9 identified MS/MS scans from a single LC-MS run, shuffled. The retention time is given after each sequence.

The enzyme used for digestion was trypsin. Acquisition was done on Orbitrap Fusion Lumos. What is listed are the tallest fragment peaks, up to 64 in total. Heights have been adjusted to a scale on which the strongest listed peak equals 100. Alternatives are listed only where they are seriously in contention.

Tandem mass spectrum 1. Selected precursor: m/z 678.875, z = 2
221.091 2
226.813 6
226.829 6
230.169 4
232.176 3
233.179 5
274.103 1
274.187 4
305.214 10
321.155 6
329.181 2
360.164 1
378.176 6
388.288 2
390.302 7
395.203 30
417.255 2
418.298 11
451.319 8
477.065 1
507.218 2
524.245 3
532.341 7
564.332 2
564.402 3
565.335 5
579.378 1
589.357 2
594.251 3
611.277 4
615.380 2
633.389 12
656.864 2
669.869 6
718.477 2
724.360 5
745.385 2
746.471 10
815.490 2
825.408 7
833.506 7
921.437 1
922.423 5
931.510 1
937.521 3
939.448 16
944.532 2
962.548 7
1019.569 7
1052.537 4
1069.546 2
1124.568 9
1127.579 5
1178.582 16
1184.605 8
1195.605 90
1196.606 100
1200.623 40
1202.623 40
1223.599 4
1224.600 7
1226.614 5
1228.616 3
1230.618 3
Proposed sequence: [+304.2071]-INTLSEGYR
Probability: 99%
Annotation:
y(3)	395.20
y(8)	939.45
b(3)	633.39
b(1)	418.30
b(4)	746.47
cleaved tag	305.21
a(1)	390.30
y(7)	825.41
b(7)	1019.57
b(6)	962.55
b(5)	833.51
b(2)	532.34
precursor-H2O²⁺	669.87
y(2)-NH3	321.16
y(3)-NH3	378.18
y(8)-NH3	922.42
y(6)	724.36
y(5)	611.28
y(4)	524.25
y(5)-NH3	594.25
b(6)-H2O	944.53
b(5)-H2O	815.49
y(4)-NH3	507.22
a(4)	718.48
b(3)-H2O	615.38
int(NTL)	329.18
int(SEG)	274.10
y(8)-H2O	921.44
Recorded at 54.6 min

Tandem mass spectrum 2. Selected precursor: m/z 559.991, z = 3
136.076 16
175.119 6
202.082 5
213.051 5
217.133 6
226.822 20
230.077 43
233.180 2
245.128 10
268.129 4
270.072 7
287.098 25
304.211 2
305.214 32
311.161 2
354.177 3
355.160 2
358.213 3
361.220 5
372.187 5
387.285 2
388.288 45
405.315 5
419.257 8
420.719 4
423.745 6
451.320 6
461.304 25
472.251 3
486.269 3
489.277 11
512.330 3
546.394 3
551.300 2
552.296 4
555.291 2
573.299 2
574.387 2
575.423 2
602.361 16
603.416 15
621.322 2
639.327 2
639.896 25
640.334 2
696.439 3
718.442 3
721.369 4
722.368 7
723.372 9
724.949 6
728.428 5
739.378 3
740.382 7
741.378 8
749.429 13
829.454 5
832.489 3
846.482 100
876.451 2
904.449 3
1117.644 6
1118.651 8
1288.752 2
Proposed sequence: NDGIK[+304.2071]PFIQSVR
Probability: 99%
Annotation:
y(7)	846.48
b(2)	230.08
cleaved tag	305.21
b(3)	287.10
y(8)²⁺	639.90
y(5)	602.36
int(GIK[+304.2071])	603.42
y(6)	749.43
y(4)	489.28
int(PF)	245.13
b(3)-NH3	270.07
int(PF-CO)	217.13
y(10)²⁺	724.95
y(7)²⁺	423.75
y(1)	175.12
a(2)	202.08
y(7)-NH3	829.45
y(3)	361.22
b(2)-NH3	213.05
y(9)²⁺	696.44
int(PFI)	358.21
y(4)-NH3	472.25
b(5)	832.49
int(PFIQ)	486.27
int(DGIK[+304.2071])	718.44
int(IK[+304.2071])	546.39
int(PFIQS)	573.30
Recorded at 60.7 min

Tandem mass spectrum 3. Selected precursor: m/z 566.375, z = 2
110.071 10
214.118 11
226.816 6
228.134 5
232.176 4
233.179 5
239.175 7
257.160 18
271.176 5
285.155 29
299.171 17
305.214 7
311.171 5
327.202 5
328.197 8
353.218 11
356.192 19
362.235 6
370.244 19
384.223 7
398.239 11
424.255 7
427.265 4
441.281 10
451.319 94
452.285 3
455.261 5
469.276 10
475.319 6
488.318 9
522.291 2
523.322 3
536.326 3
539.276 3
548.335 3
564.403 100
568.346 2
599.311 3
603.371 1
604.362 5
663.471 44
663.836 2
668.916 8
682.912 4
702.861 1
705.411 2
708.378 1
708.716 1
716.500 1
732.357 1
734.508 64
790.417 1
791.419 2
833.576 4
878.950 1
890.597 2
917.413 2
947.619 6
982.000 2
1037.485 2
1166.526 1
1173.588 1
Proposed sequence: LAGGVAVIK[+304.2071]
Probability: 99%
Annotation:
y(2)	564.40
y(1)	451.32
y(4)	734.51
y(3)	663.47
int(AGGV)	285.16
a(5)	370.24
b(4)	299.17
int(GGV)	214.12
b(5)	398.24
a(6)	441.28
b(6)	469.28
cleaved tag	305.21
y(7)	947.62
a(4)	271.18
int(GVA)	228.13
int(GVAV)	327.20
y(5)	833.58
b(7)	568.35
y(6)	890.60
y(4)-H2O	716.50
Recorded at 54.8 min

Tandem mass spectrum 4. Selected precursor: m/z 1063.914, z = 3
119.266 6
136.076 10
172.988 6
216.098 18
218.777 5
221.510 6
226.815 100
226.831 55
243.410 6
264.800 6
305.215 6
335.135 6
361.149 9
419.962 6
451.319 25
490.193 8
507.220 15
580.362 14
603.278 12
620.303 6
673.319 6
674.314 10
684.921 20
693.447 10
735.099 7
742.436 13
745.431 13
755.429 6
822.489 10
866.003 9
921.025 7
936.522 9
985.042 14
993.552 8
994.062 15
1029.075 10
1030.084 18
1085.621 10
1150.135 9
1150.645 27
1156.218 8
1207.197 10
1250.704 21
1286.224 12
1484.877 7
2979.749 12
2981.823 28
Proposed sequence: NTYGALASLELAQQFVDK[+304.2071]NELEK[+304.2071]
Probability: 99%
Annotation:
y(1)	451.32
y(6)²⁺	684.92
b(2)	216.10
b(5)	507.22
y(2)	580.36
y(11)-NH3²⁺	985.04
y(7)²⁺	742.44
b(6)-NH3	603.28
y(12)²⁺	1029.08
y(13)²⁺	1085.62
Imm-Y	136.08
y(4)	822.49
b(7)-NH3	674.31
y(3)	693.45
b(3)-H2O	361.15
y(5)	936.52
y(14)²⁺	1150.14
b(5)-NH3	490.19
y(11)²⁺	993.55
y(10)-NH3²⁺	921.03
b(6)	620.30
cleaved tag	305.22
Recorded at 88.1 min

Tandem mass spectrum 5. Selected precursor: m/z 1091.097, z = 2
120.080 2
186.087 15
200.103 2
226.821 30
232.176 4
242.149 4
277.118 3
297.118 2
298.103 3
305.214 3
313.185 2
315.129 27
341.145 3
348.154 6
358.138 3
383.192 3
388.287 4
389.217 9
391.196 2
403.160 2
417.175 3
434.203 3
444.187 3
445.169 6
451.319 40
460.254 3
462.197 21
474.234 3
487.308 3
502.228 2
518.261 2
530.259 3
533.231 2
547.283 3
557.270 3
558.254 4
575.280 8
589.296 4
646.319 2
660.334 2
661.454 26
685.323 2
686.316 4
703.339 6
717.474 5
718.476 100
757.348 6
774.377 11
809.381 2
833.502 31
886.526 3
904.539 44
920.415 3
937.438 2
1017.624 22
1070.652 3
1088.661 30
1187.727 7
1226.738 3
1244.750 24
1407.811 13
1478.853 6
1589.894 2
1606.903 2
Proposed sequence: NAEFLQAYGVAIADGPLK[+304.2071]
Probability: 99%
Annotation:
y(4)	718.48
y(6)	904.54
y(1)	451.32
y(5)	833.50
y(8)	1088.66
b(3)	315.13
y(3)	661.45
y(10)	1244.75
y(7)	1017.62
b(4)	462.20
b(2)	186.09
y(11)	1407.81
b(7)	774.38
int(FLQ)	389.22
b(5)	575.28
y(9)	1187.73
b(6)	703.34
int(AEF)	348.15
y(12)	1478.85
b(7)-NH3	757.35
b(4)-NH3	445.17
int(LQ)	242.15
b(5)-NH3	558.25
b(6)-NH3	686.32
int(DGPL)	383.19
y(6)-H2O	886.53
b(4)-H2O	444.19
b(3)-NH3	298.10
int(EF)	277.12
cleaved tag	305.21
b(5)-H2O	557.27
a(5)	547.28
int(FLQA)	460.25
int(ADGP)	341.15
y(10)-H2O	1226.74
a(4)	434.20
y(8)-H2O	1070.65
b(8)-NH3	920.42
int(LQA)	313.19
y(13)	1606.90
int(EFLQ)	518.26
int(AYGV)	391.20
int(QA)	200.10
b(3)-H2O	297.12
Imm-F	120.08
b(8)	937.44
y(13)-NH3	1589.89
b(6)-H2O	685.32
Recorded at 84.7 min

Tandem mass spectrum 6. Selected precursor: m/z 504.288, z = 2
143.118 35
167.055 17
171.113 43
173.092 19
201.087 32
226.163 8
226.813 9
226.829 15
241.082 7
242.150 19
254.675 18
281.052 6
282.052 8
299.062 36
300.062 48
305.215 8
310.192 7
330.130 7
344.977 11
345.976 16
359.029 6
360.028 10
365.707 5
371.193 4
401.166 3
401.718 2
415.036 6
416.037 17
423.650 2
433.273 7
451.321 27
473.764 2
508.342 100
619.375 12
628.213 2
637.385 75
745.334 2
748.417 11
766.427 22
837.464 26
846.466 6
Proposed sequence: AVAEEGK[+304.2071]
Probability: 99%
Annotation:
y(2)	508.34
y(3)	637.39
b(2)	171.11
a(2)	143.12
int(AE)	201.09
y(1)	451.32
y(5)	837.46
y(4)	766.43
b(3)	242.15
int(AE-CO)	173.09
y(3)-H2O	619.38
y(4)-H2O	748.42
cleaved tag	305.22
int(AEE)	330.13
b(4)	371.19
Recorded at 25.7 min

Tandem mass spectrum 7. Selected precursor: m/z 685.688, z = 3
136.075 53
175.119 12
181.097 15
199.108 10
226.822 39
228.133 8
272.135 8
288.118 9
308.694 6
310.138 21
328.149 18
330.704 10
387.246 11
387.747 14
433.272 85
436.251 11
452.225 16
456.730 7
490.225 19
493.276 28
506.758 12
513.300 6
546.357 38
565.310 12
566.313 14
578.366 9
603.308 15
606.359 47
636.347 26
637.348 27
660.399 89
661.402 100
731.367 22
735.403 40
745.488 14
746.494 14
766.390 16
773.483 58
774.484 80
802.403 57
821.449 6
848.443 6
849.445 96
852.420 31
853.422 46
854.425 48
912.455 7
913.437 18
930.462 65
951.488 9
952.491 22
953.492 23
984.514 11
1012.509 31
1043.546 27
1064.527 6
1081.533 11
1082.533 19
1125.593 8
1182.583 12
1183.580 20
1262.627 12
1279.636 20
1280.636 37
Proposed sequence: [+304.2071]-MGLQ[+0.9840]NYLQAQIREEG
Probability: 98%
Annotation:
b(5)	849.45
y(8)	930.46
y(7)	802.40
Imm-Y	136.08
b(3)	606.36
b(4)	735.40
b(6)	1012.51
b(2)	493.28
y(9)	1043.55
y(6)	731.37
y(4)	490.23
y(8)-NH3	913.44
y(5)	603.31
a(6)	984.51
b(1)	436.25
a(3)	578.37
b(7)	1125.59
y(8)-H2O	912.46
y(8)-H2O²⁺	456.73
a(5)	821.45
Recorded at 80.3 min

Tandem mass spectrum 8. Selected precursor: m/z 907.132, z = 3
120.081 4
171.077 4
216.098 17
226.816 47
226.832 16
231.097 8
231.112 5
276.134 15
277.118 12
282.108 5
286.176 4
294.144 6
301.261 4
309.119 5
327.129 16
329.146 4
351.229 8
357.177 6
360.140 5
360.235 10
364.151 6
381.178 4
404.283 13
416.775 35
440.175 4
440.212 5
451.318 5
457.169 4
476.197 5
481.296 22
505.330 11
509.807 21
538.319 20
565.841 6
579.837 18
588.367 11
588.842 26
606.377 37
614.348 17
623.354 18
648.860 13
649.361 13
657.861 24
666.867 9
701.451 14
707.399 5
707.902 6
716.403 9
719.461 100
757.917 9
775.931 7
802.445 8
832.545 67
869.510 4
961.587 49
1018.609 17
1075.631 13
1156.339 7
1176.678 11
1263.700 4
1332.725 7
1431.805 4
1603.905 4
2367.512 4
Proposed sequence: [+304.2071]-VTTIIQ[+0.9840]GGTSSVTALTGSTEESQF
Probability: 99%
Annotation:
b(4)	719.46
b(5)	832.55
b(6)	961.59
b(3)	606.38
b(7)	1018.61
int(SQ)	216.10
y(2)-H2O	276.13
b(4)-H2O	701.45
b(8)	1075.63
b(1)	404.28
y(2)-NH3	277.12
b(9)	1176.68
b(2)	505.33
b(3)-H2O	588.37
int(TE)	231.10
b(11)-H2O	1332.73
y(2)	294.14
y(3)-NH3	364.15
int(IQ[+0.9840]GG)	357.18
int(TEE)	360.14
b(10)	1263.70
int(TAL)	286.18
Imm-F	120.08
y(3)	381.18
b(12)-H2O	1431.81
Recorded at 87.2 min

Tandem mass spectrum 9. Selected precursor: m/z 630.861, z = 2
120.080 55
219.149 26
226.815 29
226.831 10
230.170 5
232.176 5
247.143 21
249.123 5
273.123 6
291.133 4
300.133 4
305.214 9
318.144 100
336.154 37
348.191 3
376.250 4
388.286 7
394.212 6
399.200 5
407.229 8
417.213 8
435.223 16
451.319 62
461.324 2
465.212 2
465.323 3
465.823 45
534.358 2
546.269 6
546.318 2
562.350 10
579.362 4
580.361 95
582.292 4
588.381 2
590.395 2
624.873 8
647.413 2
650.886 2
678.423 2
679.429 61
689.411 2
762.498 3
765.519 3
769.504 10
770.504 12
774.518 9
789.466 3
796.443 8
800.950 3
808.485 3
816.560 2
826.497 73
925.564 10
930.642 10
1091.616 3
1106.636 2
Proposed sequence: STFVFVEK[+304.2071]
Probability: 99%
Annotation:
b(3)-H2O	318.14
y(2)	580.36
y(4)	826.50
y(1)	451.32
y(3)	679.43
Imm-F	120.08
b(3)	336.15
int(FV-CO)	219.15
int(FV)	247.14
b(4)	435.22
y(5)	925.56
y(2)-H2O	562.35
cleaved tag	305.21
b(4)-H2O	417.21
a(4)	407.23
int(FVF)	394.21
int(TF)	249.12
b(5)	582.29
y(4)-H2O	808.49
int(TFV)	348.19
Recorded at 66.8 min